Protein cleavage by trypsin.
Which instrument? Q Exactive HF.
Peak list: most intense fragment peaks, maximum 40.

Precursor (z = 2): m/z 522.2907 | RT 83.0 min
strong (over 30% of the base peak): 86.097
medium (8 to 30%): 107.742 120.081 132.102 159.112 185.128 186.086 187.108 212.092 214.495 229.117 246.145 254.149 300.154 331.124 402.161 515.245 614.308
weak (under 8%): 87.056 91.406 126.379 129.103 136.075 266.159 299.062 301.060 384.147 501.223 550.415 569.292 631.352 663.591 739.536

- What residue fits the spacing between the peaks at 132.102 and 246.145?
  A residue mass of 114.043, that of asparagine (N), matches the observed gap of 114.043.

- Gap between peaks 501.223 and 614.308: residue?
  The gap comes to 113.085. The residue that fits is leucine or isoleucine (L/I), residue mass 113.084.

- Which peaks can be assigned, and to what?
  - immonium L/I, 86.10
- immonium N, 87.06
- y1, 132.10
- a2, 159.11
- internal AI, 185.13
- internal AN, 186.09
- b2, 187.11
- y2-NH3, 229.12
- y2, 246.15
- y3-NH3, 300.15
- internal SGAD, 331.12
- b6, 501.22
- b7, 614.31

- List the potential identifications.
  VSGADAILANL
Chance of being right: 0.99

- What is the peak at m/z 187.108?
  That's b2 at m/z 187.108, in other words the first 2 residues (VS), charge 1+.